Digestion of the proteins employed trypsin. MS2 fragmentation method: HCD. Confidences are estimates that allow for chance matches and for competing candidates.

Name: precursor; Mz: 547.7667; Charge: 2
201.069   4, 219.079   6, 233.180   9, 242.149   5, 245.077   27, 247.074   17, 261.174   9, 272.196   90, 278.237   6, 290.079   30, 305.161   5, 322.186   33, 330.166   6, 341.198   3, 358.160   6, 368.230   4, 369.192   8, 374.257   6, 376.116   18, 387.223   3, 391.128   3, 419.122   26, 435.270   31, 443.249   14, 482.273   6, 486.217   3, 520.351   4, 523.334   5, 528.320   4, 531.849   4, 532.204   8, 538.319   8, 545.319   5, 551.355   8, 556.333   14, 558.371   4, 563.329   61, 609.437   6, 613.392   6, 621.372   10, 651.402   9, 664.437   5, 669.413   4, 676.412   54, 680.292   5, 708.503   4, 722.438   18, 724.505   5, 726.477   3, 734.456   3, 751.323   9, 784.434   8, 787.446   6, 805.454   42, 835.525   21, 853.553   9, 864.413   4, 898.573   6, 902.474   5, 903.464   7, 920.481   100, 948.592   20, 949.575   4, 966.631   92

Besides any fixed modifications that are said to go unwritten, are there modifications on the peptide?
Yes, modified as follows: carbamylation on the N-terminus.

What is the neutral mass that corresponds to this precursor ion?
Evaluating 2 × (m/z − 1.00728) gives 1093.519 Da.

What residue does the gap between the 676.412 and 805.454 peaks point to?
For a gap of 129.042, the match is glutamate (E), with residue mass 129.043.

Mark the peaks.
* 322.186 = y2 +FR
* 435.270 = y3 +L
* 563.329 = y4 +Q
* 676.412 = y5 +L
* 805.454 = y6 +E
* 920.481 = y7 +D
* 290.079 = b2 +(+43.01)-MD
* 419.122 = b3 +E
* 532.204 = b4 +L
* 305.161 = y2-NH3
* 545.319 = y4-H2O
* 787.446 = y6-H2O
* 902.474 = y7-H2O
* 391.128 = a3
* 242.149 = internal-LQ
* 245.077 = internal-DE
* 358.160 = internal-DEL
* 486.217 = internal-DELQ

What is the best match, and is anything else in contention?
(+43.01)-MDELQLFR
Certainty: 99%
Other possibilities: none close

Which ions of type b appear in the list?
b2, b3 and b4.

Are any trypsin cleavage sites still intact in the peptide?
No, none.

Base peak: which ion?
m/z: 920.481 | Ion: y7 | Description: the last 7 residues (DELQLFR), charge 1+

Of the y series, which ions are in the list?
y2, y3, y4, y5, y6 and y7.